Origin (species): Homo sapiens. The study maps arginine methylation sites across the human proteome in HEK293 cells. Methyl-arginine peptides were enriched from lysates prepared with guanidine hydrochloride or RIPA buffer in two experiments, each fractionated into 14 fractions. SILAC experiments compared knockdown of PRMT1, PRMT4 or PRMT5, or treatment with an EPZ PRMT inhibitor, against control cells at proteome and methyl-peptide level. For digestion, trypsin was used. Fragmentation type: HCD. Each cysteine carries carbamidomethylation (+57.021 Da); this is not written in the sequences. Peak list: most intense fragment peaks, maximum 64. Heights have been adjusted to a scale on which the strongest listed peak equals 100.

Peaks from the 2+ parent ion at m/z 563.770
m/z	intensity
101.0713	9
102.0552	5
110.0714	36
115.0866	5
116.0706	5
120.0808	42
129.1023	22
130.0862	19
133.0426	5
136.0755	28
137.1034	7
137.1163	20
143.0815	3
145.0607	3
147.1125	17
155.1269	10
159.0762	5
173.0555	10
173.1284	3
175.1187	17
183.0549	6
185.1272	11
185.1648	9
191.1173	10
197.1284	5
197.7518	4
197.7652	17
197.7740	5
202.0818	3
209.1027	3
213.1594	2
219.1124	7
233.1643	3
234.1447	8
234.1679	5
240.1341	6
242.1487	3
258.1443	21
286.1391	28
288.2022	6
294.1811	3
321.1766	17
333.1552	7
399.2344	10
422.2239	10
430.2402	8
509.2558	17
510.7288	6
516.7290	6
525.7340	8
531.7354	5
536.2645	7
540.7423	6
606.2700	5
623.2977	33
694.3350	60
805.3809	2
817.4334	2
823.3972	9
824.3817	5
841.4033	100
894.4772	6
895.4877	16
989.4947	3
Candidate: DGIFANSTSSK
Estimated probability: 0.99
Other possibilities: none close
Mods: none
Elemental formula: C47H75N13O19
Theoretical neutral mass: 1125.5302 Da
Matched intensity: 58%
Cleavages seen: 9 of 10
Protein's organism: Homo sapiens
Order not shown by the fragments: D1-G2
Peaks accounted for: y1 147.1125; y2 234.1447; y3 321.1766; y4 422.2239; y5 509.2558; y6 623.2977; y7 694.3350; y8 841.4033; b2 173.0555; b3 286.1391; y1-H2O 129.1023; y1-NH3 130.0862; y6-NH3 606.2700; y8-H2O 823.3972; y8-NH3 824.3817; a2 145.0607; a3 258.1443; int. FA-CO 191.1173; int. NS 202.0818; int. FA 219.1124; int. FAN 333.1552; imm F 120.0808